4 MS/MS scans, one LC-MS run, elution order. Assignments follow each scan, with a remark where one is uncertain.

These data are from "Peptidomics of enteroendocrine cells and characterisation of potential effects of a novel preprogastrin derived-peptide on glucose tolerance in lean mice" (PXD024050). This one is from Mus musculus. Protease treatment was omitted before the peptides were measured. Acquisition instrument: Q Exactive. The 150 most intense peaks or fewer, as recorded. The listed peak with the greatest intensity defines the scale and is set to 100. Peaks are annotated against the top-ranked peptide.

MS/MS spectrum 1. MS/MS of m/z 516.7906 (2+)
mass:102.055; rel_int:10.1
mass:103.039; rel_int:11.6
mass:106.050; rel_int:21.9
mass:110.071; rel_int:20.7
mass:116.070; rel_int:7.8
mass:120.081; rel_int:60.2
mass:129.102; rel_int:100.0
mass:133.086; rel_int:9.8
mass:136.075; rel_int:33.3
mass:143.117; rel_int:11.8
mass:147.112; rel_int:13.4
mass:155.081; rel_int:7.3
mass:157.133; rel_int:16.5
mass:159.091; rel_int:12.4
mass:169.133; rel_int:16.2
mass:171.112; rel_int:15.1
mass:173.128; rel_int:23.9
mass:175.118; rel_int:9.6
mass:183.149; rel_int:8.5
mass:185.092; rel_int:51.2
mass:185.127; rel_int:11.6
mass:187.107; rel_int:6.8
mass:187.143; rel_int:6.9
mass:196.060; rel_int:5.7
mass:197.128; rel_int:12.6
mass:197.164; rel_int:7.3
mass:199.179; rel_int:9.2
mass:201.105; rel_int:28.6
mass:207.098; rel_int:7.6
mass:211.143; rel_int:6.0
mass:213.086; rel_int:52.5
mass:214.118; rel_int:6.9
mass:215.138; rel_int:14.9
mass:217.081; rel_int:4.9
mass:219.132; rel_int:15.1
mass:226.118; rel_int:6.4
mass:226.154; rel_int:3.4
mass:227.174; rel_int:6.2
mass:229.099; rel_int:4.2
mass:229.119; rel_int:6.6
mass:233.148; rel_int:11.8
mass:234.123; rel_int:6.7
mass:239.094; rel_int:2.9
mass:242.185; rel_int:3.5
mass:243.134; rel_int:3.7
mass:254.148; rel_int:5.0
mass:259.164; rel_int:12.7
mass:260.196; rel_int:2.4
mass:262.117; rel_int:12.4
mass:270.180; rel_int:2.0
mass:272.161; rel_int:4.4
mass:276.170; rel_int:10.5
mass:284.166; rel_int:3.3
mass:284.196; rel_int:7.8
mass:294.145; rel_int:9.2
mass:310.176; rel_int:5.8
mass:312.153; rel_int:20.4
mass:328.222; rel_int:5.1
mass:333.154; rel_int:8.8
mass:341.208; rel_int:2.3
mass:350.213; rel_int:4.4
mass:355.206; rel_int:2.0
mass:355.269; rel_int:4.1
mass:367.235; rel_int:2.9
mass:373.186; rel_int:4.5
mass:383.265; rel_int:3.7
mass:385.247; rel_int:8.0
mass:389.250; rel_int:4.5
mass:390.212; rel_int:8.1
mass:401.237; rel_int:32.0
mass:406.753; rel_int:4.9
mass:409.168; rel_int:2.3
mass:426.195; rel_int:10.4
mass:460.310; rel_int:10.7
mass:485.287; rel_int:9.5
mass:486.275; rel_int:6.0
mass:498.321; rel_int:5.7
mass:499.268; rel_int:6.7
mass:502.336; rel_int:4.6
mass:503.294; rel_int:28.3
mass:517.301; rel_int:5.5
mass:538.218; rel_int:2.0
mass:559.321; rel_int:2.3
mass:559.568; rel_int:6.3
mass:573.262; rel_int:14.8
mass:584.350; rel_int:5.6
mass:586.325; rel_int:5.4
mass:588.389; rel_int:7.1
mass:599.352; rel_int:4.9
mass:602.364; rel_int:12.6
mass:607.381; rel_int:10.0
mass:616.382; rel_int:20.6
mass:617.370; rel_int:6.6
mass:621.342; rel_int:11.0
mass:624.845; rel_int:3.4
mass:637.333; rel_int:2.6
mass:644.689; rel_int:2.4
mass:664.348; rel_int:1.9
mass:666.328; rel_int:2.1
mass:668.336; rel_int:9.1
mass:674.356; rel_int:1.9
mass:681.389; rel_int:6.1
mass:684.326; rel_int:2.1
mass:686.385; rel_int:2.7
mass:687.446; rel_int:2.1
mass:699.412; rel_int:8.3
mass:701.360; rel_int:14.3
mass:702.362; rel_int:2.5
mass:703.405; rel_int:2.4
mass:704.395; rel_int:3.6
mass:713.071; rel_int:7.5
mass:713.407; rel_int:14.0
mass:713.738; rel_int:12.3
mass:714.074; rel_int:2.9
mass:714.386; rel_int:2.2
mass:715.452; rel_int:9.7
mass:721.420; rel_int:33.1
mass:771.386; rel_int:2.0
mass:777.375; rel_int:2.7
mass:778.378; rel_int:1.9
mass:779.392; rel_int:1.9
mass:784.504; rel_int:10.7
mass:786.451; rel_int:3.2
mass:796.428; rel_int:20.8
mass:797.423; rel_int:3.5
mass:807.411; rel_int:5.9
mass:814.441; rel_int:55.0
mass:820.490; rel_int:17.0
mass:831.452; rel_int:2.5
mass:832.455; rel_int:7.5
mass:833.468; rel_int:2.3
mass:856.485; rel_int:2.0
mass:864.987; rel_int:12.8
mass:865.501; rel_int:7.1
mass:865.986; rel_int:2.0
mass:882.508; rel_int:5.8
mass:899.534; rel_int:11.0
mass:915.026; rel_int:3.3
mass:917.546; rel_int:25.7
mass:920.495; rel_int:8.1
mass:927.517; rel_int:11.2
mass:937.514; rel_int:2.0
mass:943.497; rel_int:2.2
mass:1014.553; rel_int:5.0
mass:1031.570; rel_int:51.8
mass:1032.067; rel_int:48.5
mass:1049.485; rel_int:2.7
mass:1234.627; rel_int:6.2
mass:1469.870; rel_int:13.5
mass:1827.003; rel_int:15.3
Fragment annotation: 120.081 is imm. F, 814.441 is b(7), 213.086 is b(2), 185.092 is a(2), 721.420 is y(6), 503.294 is internal NFKL, 917.546 is y(8), 106.050 is y(1), 796.428 is b(7)-H2O, 312.153 is b(3), 820.490 is y(7), 219.132 is y(2), 573.262 is b(5), 701.360 is b(6), 927.517 is b(8), 899.534 is y(8)-H2O, 460.310 is y(4), 426.195 is b(4), 607.381 is y(5), 294.145 is b(3)-H2O, 699.412 is internal PVNFKL, 390.212 is internal NFK, 502.336 is internal FKLL, 389.250 is internal FKL, 355.269 is internal KLL, 704.395 is y(6)-NH3, 786.451 is a(7), 702.362 is b(6) M+1, 703.405 is y(6)-H2O, 409.168 is b(4)-NH3, 684.326 is b(6)-NH3
ID: DPVNFKLLS, high, 99%
Modified residues: none | Theoretical neutral mass: 1031.5651 Da | Intensity explained: 33% | Observed mass: 1031.567 Da

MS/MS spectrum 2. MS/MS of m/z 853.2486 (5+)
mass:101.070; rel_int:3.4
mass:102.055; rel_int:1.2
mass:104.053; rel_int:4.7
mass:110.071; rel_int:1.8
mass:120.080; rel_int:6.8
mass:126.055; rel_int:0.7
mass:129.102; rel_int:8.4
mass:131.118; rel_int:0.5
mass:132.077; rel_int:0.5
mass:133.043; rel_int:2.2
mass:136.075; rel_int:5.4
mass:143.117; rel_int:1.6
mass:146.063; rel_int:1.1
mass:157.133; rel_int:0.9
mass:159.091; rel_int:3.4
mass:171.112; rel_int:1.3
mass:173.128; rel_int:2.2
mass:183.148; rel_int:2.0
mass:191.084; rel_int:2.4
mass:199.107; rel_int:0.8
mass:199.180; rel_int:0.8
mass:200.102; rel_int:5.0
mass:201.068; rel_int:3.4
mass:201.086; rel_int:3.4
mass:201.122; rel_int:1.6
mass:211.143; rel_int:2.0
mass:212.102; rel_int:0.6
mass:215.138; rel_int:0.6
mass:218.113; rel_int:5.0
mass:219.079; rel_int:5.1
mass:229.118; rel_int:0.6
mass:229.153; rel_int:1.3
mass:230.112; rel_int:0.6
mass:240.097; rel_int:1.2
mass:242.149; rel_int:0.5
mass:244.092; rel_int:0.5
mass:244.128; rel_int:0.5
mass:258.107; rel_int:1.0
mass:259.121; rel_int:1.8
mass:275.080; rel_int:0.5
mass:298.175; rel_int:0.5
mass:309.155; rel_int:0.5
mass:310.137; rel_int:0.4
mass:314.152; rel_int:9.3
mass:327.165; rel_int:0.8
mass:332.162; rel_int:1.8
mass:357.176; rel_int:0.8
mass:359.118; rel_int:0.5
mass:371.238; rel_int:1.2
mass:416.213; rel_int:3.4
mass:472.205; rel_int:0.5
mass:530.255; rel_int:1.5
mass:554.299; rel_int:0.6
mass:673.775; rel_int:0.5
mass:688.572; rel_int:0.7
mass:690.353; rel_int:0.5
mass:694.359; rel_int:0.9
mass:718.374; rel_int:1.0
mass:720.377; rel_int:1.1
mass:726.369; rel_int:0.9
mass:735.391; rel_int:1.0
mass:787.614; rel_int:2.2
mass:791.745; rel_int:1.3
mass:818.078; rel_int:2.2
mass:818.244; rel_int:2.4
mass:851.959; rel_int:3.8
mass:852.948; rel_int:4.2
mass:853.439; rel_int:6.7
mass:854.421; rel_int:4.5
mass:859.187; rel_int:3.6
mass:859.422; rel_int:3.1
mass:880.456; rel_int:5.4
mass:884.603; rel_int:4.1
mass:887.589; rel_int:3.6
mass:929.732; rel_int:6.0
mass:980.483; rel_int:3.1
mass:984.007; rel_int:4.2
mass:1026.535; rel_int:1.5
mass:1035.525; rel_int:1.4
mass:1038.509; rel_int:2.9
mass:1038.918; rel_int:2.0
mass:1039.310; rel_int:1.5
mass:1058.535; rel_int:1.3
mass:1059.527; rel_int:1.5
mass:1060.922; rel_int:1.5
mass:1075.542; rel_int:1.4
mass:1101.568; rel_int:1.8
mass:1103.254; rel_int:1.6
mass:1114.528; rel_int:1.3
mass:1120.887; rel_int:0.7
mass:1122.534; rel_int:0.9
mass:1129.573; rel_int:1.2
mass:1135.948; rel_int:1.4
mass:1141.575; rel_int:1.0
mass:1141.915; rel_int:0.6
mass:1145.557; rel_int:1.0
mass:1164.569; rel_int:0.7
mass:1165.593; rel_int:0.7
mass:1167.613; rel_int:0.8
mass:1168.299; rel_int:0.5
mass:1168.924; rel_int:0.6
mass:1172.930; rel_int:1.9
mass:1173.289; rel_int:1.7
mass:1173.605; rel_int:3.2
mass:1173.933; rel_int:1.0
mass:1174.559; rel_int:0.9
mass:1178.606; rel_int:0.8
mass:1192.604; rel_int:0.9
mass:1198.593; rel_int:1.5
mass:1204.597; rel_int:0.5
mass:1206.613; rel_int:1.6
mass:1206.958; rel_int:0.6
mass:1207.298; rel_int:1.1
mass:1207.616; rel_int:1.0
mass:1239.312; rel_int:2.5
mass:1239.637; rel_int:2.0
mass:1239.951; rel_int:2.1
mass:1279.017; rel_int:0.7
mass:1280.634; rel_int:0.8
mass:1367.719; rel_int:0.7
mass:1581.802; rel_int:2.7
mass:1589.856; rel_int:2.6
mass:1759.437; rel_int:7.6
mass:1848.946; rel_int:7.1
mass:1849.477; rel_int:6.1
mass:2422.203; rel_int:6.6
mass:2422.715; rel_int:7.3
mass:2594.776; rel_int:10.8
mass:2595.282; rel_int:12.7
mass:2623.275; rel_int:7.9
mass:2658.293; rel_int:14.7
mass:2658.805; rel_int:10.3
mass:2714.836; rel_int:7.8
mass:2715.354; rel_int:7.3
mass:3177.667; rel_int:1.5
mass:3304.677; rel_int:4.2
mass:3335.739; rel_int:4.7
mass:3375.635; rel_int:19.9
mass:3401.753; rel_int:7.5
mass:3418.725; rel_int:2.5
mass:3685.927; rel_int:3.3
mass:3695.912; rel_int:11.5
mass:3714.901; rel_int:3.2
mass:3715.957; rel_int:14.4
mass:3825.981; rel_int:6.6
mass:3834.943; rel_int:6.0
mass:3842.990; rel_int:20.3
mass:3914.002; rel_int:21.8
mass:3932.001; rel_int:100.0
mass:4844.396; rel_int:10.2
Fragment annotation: none
ID: none found
Observed mass: 4261.207 Da

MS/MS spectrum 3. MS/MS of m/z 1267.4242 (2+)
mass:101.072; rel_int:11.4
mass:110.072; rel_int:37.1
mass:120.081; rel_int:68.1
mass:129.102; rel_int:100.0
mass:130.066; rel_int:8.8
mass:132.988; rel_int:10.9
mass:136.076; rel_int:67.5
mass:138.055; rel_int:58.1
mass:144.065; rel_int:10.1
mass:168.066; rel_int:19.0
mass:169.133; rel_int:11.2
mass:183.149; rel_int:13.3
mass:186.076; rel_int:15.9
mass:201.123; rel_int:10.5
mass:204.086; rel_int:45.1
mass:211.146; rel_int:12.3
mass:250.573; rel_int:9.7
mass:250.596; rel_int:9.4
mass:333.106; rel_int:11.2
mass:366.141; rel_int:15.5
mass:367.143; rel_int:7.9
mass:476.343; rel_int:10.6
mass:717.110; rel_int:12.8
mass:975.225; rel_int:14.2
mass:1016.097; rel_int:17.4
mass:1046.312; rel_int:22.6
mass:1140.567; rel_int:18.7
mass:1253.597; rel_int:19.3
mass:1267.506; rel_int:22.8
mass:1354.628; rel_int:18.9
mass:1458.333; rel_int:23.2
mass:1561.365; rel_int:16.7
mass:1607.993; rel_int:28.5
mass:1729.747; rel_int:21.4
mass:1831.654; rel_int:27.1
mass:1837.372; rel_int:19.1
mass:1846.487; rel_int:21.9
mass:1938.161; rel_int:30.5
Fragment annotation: none
ID: unassigned
Observed mass: 2532.834 Da

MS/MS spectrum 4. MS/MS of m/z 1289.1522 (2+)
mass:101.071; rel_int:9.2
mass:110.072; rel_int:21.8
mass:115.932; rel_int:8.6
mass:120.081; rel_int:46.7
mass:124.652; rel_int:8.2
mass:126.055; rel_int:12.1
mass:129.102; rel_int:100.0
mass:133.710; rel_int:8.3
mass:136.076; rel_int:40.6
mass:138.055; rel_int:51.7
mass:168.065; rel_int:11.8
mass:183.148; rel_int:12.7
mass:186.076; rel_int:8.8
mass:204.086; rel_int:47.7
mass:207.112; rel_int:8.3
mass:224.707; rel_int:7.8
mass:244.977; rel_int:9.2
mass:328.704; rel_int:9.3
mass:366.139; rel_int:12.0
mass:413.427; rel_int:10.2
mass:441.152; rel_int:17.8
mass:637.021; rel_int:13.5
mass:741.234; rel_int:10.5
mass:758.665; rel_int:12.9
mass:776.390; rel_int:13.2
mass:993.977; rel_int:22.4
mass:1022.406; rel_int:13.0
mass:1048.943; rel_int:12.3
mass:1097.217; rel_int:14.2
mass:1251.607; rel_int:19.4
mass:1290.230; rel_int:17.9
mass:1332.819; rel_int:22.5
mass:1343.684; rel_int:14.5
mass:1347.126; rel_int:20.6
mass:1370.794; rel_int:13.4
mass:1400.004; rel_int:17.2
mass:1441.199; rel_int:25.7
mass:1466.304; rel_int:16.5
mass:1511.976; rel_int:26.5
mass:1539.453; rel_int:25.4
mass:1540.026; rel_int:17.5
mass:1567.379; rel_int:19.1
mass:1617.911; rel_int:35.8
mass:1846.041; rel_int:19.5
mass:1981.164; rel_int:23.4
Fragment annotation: none
ID: unknown
Observed mass: 2576.290 Da